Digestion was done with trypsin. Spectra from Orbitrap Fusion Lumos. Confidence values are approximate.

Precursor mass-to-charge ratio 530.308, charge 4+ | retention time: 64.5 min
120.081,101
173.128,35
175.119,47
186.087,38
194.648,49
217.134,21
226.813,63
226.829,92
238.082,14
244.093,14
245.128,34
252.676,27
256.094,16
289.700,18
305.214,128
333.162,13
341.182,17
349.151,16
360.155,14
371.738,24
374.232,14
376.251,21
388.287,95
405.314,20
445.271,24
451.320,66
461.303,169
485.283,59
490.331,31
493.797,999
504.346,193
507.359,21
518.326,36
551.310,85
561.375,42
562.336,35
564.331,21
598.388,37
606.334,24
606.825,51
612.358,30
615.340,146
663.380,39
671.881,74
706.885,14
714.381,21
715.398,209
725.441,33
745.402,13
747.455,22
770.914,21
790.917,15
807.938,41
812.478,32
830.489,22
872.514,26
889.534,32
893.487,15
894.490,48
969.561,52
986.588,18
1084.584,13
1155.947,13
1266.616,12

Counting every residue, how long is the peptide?
Residue count: 16.

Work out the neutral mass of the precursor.
2117.203 Da, found by subtracting 1.00728 from the m/z and multiplying the difference by 4.

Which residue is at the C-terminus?
Arginine [R].

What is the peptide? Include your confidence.
AK[+304.2071]GQSLQDPFLNALRR
Assignment confidence: very strong, 99%

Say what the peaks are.
y8++ = 493.80, y12++ = 715.40, b2 = 504.35, b9++ = 615.34, whole tag = 305.21, Imm-F = 120.08, y9++ = 551.31, y11++ = 671.88, y8-NH3++ = 485.28, y8-NH3 = 969.56, b9-NH3++ = 606.83, y1 = 175.12, y14++ = 807.94, GQ internal = 186.09, PF internal = 245.13, y6-NH3 = 725.44, b6 = 889.53, K[+304.2071]G internal = 490.33, y5-NH3 = 612.36, b2++ = 252.68, b6-NH3 = 872.51, y6++ = 371.74, b6++ = 445.27, b9-H2O++ = 606.33, PF-CO internal = 217.13, y13-NH3++ = 770.91, y8 = 986.59, QD internal = 244.09, DPF internal = 360.16, y12-NH3++ = 706.89, y9-NH3 = 1084.58

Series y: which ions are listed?
y1, y6, y8, y9, y11, y12 and y14.

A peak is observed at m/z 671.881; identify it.
That peak, m/z 671.881, is y11++: the last 11 residues (LQDPFLNALRR), charge 2+.

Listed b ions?
b2, b6 and b9.